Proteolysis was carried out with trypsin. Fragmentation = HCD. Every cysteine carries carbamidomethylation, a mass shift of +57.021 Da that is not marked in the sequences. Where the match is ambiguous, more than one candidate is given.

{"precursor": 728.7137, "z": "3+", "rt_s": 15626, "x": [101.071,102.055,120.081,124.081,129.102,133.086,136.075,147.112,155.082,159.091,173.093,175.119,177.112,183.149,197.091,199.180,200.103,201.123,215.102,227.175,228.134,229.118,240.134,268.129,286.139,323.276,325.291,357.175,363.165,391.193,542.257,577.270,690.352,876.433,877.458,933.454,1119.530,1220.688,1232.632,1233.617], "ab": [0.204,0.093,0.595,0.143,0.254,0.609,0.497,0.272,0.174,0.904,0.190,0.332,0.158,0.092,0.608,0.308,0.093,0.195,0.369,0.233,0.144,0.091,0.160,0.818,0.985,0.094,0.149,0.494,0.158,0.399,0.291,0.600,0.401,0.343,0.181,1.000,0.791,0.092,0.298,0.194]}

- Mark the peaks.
  175.119 -> y1 | 391.193 -> y3 | 577.270 -> y4 | 690.352 -> y5 | 876.433 -> y6 | 933.454 -> y7 | 1119.530 -> y8 | 1232.632 -> y9 | 215.102 -> b2 | 286.139 -> b3 | 357.175 -> b4 | 542.257 -> b6 | 197.091 -> b2-H2O | 268.129 -> b3-H2O | 155.082 -> int(GP) | 173.093 -> int(TA) | 199.180 -> int(LL-CO) | 200.103 -> int(AQ) | 201.123 -> int(LS) | 227.175 -> int(LL) | 101.071 -> imm. Q | 102.055 -> imm. E | 159.091 -> imm. W

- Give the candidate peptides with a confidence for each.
  [Acetyl]-ATAAQGPLSLLWGWLWSER, 99%

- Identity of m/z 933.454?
  The signal at m/z 933.454 corresponds to y7, namely the last 7 residues (GWLWSER), charge 1+.